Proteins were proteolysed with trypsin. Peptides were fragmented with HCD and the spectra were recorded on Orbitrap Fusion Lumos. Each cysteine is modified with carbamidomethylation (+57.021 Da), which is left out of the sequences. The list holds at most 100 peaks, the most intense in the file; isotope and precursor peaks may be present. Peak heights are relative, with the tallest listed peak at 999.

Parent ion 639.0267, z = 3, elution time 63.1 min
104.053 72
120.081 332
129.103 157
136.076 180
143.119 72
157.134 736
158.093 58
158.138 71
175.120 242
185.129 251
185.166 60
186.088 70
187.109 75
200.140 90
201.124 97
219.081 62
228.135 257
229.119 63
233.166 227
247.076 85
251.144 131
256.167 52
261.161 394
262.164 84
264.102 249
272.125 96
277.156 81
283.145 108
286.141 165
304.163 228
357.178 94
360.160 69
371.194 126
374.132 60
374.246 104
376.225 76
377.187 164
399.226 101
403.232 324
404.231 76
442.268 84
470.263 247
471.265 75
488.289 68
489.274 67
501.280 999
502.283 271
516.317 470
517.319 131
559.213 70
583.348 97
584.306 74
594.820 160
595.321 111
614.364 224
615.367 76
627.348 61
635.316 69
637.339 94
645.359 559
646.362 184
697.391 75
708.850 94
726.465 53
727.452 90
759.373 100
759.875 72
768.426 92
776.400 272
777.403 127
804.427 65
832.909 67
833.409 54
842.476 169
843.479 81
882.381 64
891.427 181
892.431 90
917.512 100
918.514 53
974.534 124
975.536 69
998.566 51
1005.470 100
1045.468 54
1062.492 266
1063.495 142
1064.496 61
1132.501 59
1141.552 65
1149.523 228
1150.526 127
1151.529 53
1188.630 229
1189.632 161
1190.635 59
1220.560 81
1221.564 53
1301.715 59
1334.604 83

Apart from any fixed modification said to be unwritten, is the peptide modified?
No, nothing to report.

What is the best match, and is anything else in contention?
VSAGVKDFIGVDIIPTGAR (confidence 99%)

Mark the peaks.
{"501.28": "y5+", "120.08": "imm. F", "502.28": "y5+ isotope", "228.14": "int(AGV)", "175.12": "y1+", "1188.63": "b12+", "614.36": "y6+", "842.48": "y8+", "1189.63": "b12+ isotope", "594.82": "b12++", "251.14": "y5++", "974.53": "b10+", "595.32": "b12++ isotope", "917.51": "b9+", "272.13": "int(GVD)", "727.45": "y7+", "843.48": "y8+ isotope", "615.37": "y6+ isotope", "187.11": "b2+", "975.54": "b10+ isotope", "804.43": "b8+", "1301.72": "b13+", "1190.64": "b12+ 2nd isotope", "158.09": "y1-NH3+", "918.51": "b9+ isotope", "998.57": "y10+"}
Likely co-fragmented peptide: AIADVINASGNDMELVER (3+, m/z 639.65): b2+ 185.13, b3+ 256.17, y2+ 304.16, b4+ 371.19, y3+ 403.23, b5+ 470.26, y4+ 516.32, b6+ 583.35, y5+ 645.36, b7+ 697.39, b8+ 768.43, y6+ 776.40, y7+ 891.43, y8+ 1005.47, y9+ 1062.49, b12+ 1141.55, y10+ 1149.52, y11+ 1220.56, y12+ 1334.60